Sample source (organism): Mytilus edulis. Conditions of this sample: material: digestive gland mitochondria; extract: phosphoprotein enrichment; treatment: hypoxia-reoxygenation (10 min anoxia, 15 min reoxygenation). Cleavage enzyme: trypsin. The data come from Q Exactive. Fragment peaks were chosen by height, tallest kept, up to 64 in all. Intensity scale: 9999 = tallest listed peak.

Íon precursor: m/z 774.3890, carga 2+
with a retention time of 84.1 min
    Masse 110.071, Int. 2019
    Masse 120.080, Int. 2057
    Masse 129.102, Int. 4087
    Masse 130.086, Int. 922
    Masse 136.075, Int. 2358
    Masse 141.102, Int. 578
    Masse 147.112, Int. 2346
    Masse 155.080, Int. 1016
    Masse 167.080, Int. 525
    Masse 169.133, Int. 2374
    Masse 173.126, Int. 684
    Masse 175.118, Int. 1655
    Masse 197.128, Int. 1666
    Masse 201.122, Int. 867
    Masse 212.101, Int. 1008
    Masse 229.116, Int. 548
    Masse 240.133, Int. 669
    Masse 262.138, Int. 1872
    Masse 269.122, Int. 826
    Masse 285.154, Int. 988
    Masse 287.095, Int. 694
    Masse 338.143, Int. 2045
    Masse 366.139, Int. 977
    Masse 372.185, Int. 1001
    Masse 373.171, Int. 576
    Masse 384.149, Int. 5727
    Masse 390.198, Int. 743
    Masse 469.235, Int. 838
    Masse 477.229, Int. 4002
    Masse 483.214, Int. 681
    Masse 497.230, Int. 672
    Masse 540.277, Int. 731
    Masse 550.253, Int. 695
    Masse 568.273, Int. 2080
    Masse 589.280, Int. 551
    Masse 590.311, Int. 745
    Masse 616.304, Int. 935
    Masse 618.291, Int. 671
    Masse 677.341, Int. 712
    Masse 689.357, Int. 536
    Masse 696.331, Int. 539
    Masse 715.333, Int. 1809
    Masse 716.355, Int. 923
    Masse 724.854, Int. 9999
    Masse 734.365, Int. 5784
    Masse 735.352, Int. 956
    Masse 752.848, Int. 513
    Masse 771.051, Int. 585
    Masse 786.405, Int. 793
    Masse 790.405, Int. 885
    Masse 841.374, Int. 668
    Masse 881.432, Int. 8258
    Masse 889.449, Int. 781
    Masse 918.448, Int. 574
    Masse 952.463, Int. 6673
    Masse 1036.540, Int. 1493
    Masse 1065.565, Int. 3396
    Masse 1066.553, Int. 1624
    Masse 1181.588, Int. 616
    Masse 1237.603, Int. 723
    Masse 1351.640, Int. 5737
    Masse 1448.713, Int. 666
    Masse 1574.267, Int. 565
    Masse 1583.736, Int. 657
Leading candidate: VPGGGDLAFGSISQDK
Confidence: almost certain
Chemical formula: C67H106N18O24
Mass error: +0.5 ppm
Explained intensity: 71%
Bond coverage: 13 of 15
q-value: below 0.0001
Source protein: Polypeptide N-acetylgalactosaminyltransferase (MEDL_2919, A0A8S3PXW3)
Protein positions: 458-473
Neutral mass: 1546.763 Da
Annotated peaks: 120.08: immonium F, 129.10: y1-18, 130.09: y1-17, 147.11: y1, 155.08: internal PG, 169.13: a2, 173.13: internal SI-28, 197.13: b2, 201.12: internal SI, 212.10: internal PGG, 229.12: internal DL, 262.14: y2, 269.12: internal PGGG, 287.10: internal GGGD, 372.19: y3-18, 373.17: y3-17, 384.15: internal PGGGD, 390.20: y3, 477.23: y4, 483.21: b6, 497.23: internal PGGGDL, 590.31: y5, 677.34: y6, 716.36: y7-18, 724.85: y15(2+), 734.37: y7, 881.43: y8, 952.46: y9, 1065.57: y10, 1237.60: y12, 1351.64: y14, 1448.71: y15